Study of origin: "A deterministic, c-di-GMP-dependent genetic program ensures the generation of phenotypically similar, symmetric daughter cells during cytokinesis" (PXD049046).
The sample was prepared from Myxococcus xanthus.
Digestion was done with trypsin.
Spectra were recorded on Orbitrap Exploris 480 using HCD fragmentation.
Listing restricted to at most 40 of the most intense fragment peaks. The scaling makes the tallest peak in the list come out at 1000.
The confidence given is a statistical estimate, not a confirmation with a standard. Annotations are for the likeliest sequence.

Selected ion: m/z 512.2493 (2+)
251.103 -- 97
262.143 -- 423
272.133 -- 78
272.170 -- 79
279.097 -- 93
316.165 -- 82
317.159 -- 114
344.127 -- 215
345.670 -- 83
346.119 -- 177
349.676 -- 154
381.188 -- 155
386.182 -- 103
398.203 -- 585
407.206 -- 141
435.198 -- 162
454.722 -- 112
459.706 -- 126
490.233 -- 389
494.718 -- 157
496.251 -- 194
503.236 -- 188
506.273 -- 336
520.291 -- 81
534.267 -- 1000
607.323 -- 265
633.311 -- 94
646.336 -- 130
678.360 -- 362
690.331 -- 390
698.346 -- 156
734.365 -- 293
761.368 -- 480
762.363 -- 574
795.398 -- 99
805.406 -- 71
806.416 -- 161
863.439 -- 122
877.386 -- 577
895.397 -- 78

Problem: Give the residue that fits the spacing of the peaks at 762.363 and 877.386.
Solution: Here the gap is 115.023, a match for aspartate (D) with its residue mass of 115.027.

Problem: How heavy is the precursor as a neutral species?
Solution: 1022.484 Da, obtained as 2 × (m/z − 1.00728).

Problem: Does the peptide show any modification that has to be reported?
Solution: No modification to report.

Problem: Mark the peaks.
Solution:
  262.143 y2
  490.233 y4
  272.133 b2
  435.198 b3
  534.267 b4
  316.165 b5(2+)
  762.363 b6
  877.386 b7
  734.365 y6-H2O
  407.206 a3
  506.273 a4
  251.103 int DY-CO
  279.097 int DY
  344.127 int PMD

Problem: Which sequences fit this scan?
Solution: RDYVPMDK
Probability: 99%
Looks chimeric with: NFAGHYSAR (2+), giving y4 496.251, y5 633.311, y6 690.331, y7 761.368